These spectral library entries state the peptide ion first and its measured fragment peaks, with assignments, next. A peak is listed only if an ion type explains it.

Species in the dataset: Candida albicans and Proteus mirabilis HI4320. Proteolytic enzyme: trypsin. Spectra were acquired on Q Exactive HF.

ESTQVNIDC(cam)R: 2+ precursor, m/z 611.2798
	133.04 Th, 5 "C(cam) immonium"
	158.09 Th, 5 "y(1)-NH3"
	175.12 Th, 31 "y(1)"
	189.09 Th, 8 "a(2)"
	199.07 Th, 15 "b(2)-H2O"
	212.10 Th, 12 "internal-TQ-H2O"
	217.08 Th, 7 "b(2)"
	230.11 Th, 15 "internal-TQ"
	299.13 Th, 6 "internal-STQ-H2O"
	300.12 Th, 6 "b(3)-H2O"
	317.15 Th, 6 "internal-STQ"
	318.12 Th, 13 "y(2)-NH3"
	335.15 Th, 100 "y(2)"
	428.17 Th, 8 "b(4)-H2O"
	433.15 Th, 6 "y(3)-NH3"
	450.18 Th, 17 "y(3)"
	563.26 Th, 12 "y(4)"
	660.28 Th, 8 "y(5)-NH3"
	677.30 Th, 48 "y(5)"
	776.38 Th, 36 "y(6)"
	887.41 Th, 8 "b(8)"
	904.44 Th, 15 "y(7)"
Conf.: almost certain

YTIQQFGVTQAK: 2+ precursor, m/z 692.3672
	120.08 Th, 92 "F immonium"
	129.10 Th, 51 "y(1)-H2O"
	130.09 Th, 23 "y(1)-NH3"
	136.08 Th, 100 "Y immonium"
	147.11 Th, 34 "y(1)"
	187.14 Th, 35 "internal-TI-CO"
	200.10 Th, 22 "internal-QA"
	200.14 Th, 16 "y(2)-H2O"
	201.12 Th, 12 "y(2)-NH3"
	212.10 Th, 18 "internal-TQ-H2O"
	215.14 Th, 12 "internal-TI"
	218.15 Th, 30 "y(2)"
	230.11 Th, 22 "internal-TQ"
	237.12 Th, 50 "a(2)"
	242.15 Th, 30 "internal-IQ"
	247.11 Th, 55 "b(2)-H2O"
	257.13 Th, 14 "internal-QQ"
	265.12 Th, 45 "b(2)"
	301.15 Th, 15 "internal-TQA"
	329.18 Th, 12 "y(3)-NH3"
	360.19 Th, 16 "b(3)-H2O"
	447.26 Th, 62 "y(4)"
	546.33 Th, 13 "y(5)"
	603.35 Th, 45 "y(6)"
	750.42 Th, 41 "y(7)"
	861.45 Th, 19 "y(8)-NH3"
	878.47 Th, 17 "y(8)"
	988.52 Th, 11 "y(9)-H2O"
	989.49 Th, 21 "y(9)-NH3"
Conf.: almost certain

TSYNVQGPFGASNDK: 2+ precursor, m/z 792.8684
	129.10 Th, 13 "y(1)-H2O"
	130.09 Th, 7 "y(1)-NH3"
	136.08 Th, 100 "Y immonium"
	147.11 Th, 10 "y(1)"
	161.09 Th, 14 "a(2)"
	171.08 Th, 8 "b(2)-H2O"
	186.12 Th, 13 "internal-NV-CO"
	189.09 Th, 14 "b(2)"
	214.12 Th, 10 "internal-NV"
	223.11 Th, 10 "internal-SY-CO"
	233.09 Th, 8 "internal-SY-H2O"
	250.12 Th, 8 "internal-YN-CO"
	251.10 Th, 6 "internal-SY"
	262.14 Th, 13 "y(2)"
	278.11 Th, 42 "internal-YN"
	302.15 Th, 4 "internal-GPF"
	334.14 Th, 22 "b(3)-H2O"
	352.15 Th, 6 "b(3)"
	359.16 Th, 5 "y(3)-NH3"
	365.14 Th, 7 "internal-SYN"
	376.18 Th, 12 "y(3)"
	430.21 Th, 5 "internal-QGPF"
	446.19 Th, 6 "y(4)-NH3"
	448.18 Th, 5 "b(4)-H2O"
	449.17 Th, 5 "b(4)-NH3"
	463.22 Th, 33 "y(4)"
	466.19 Th, 14 "b(4)"
	534.26 Th, 11 "y(5)"
	548.24 Th, 5 "b(5)-NH3"
	565.26 Th, 11 "b(5)"
	574.25 Th, 5 "y(6)-NH3"
	591.27 Th, 30 "y(6)"
	738.34 Th, 6 "y(7)"
	818.36 Th, 14 "y(8)-NH3"
	835.39 Th, 20 "y(8)"
	874.39 Th, 5 "y(9)-H2O"
	875.39 Th, 7 "y(9)-NH3"
	892.42 Th, 50 "y(9)"
	1002.47 Th, 12 "y(10)-H2O"
	1003.45 Th, 26 "y(10)-NH3"
	1020.49 Th, 6 "y(10)"
	1119.55 Th, 7 "y(11)"
Conf.: almost certain

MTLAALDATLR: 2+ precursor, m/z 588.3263
	157.13 Th, 23 "internal-LA-CO"
	175.12 Th, 63 "y(1)"
	185.13 Th, 33 "internal-LA"
	187.14 Th, 37 "internal-TL-CO"
	197.13 Th, 20 "internal-TL-H2O"
	205.10 Th, 45 "a(2)"
	215.08 Th, 79 "b(2)-H2O"
	215.14 Th, 31 "internal-TL"
	233.10 Th, 45 "b(2)"
	256.17 Th, 15 "internal-LAA"
	268.17 Th, 11 "internal-TLA-H2O"
	271.18 Th, 17 "y(2)-NH3"
	286.18 Th, 20 "internal-TLA"
	328.17 Th, 41 "b(3)-H2O"
	460.29 Th, 84 "y(4)"
	575.32 Th, 35 "y(5)"
	688.40 Th, 46 "y(6)"
	759.44 Th, 74 "y(7)"
	830.47 Th, 100 "y(8)"
	943.56 Th, 34 "y(9)"
Conf.: almost certain